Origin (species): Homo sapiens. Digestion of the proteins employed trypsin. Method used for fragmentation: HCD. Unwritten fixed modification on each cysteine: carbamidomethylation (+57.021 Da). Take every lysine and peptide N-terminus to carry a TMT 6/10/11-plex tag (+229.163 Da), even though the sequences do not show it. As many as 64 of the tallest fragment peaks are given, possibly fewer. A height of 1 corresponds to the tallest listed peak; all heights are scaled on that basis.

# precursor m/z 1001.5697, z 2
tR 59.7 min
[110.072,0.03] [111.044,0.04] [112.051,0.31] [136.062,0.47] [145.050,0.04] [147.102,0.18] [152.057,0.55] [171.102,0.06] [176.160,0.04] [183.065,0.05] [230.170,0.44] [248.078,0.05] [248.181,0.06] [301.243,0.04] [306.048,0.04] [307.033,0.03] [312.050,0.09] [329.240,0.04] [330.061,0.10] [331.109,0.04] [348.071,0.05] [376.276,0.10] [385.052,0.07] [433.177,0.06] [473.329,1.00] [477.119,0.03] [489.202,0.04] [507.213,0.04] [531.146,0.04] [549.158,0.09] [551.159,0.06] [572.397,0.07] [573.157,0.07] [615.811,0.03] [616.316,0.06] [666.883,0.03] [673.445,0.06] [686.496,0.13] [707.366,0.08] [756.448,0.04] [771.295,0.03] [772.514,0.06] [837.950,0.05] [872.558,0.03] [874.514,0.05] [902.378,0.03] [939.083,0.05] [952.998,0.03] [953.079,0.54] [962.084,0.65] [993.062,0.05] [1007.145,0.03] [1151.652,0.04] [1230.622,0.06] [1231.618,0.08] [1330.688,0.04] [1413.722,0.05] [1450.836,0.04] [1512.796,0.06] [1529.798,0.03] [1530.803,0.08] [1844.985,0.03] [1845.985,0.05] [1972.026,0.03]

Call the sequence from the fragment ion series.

With m/z 1001.5697 and charge 2+, the precursor has a neutral mass of 2001.125 Da.

The y series is read from the C-terminus and starts from water plus a proton (19.018):
y1 376.276: +357.258 = K(+229.16)
y2 473.329: +97.053 = P
y3 572.397: +99.068 = V
y4 673.445: +101.048 = T
y5 772.514: +99.069 = V
From the last y ion up to MH+: 1229.62 = unidentified residues

Stepping through the b ions from the N-terminus, beginning from a proton (1.007):
b1 329.240: +328.233 = V with the terminal +229.16
b2 686.496: +357.256 = K(+229.16)
b ion 872.558: +186.062 = possibly W, or A + D, or E + G
b ion 1230.622: +358.064 = unidentified residues
b ion 1529.798: +299.176 = possibly L/I + W
Subtracting water and the last b ion from MH+: 454.32 = possibly K(+229.16) + P

Together the steps give VK[186.062 Da][358.064 Da]VTVPK, with each open stretch written as its mass.

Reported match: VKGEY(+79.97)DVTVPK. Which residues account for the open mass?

Gap 186.062 -> GE (186.064)
Gap 358.064 -> Y(+79.97)D (358.057)
The peptide's calculated mass is 2001.116 Da.

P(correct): 0.99
Fragment matches:
473.33 y2
230.17 cleaved tag
686.50 b2
376.28 y1
1231.62 b6 M+1
572.40 y3
673.45 y4
772.51 y5
1230.62 b6
993.06 precursor-NH3 2+
1413.72 b8-NH3
329.24 b1
301.24 a1
1529.80 b9
615.81 b6 2+
872.56 b4